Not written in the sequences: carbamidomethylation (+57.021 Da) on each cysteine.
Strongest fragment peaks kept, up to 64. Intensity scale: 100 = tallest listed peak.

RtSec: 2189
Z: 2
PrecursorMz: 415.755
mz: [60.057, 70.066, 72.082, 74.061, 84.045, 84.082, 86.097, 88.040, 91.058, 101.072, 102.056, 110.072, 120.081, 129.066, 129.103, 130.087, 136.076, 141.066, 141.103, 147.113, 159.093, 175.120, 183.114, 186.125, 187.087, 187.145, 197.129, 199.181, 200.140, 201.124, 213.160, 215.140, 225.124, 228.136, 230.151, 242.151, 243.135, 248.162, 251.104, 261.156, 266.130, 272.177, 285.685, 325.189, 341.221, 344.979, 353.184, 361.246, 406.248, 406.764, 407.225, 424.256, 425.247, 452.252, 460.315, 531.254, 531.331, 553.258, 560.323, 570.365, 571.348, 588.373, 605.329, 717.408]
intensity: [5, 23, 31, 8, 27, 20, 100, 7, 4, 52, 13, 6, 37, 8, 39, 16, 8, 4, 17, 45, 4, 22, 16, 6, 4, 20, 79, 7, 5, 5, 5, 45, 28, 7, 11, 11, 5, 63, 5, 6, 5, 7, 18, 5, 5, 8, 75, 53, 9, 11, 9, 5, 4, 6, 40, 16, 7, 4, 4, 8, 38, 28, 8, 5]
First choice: ELQVLTK
Chance of being right: 0.99
Mods: none
Chemical formula: C37H67N9O12
Cleavages seen: 5 of 6
From protein: Xaa-Arg dipeptidase (PM20D2, Q8IYS1)
Observed mass: 829.495 Da
Stretches of unproven order: E1-L2
What each peak is: 147.113 y1+ +K, 248.162 y2+ +T, 361.246 y3+ +L, 460.315 y4+ +V, 588.373 y5+ +Q, 243.135 b2+ +EL, 129.103 y1-H2O+, 130.087 y1-NH3+, 230.151 y2-H2O+, 570.365 y5-H2O+, 571.348 y5-NH3+, 285.685 y5-H2O++, 225.124 b2-H2O+, 353.184 b3-H2O+, 452.252 b4-H2O+, 102.056 a1+, 215.140 a2+, 200.140 int QV-CO, 213.160 int VL, 228.136 int QV, 242.151 int LQ, 341.221 int LQV, 72.082 imm V, 74.061 imm T, 84.045 imm E-H2O, 84.082 imm K-NH3, 86.097 imm L/I, 101.072 imm Q

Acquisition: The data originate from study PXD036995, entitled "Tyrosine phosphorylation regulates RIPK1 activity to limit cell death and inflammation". The sample under study is from Homo sapiens. Experimental condition: strain: HEK293T; material: cells; genotype: overexpression of Flag-tagged human RIPK1; treatment: anti-Flag pull-down of Flag-RIPK1; extract: anti-Flag immunoprecipitate, in-gel tryptic digest. Digestion protease: trypsin. MS instrument: Orbitrap Fusion | fragmentation: HCD.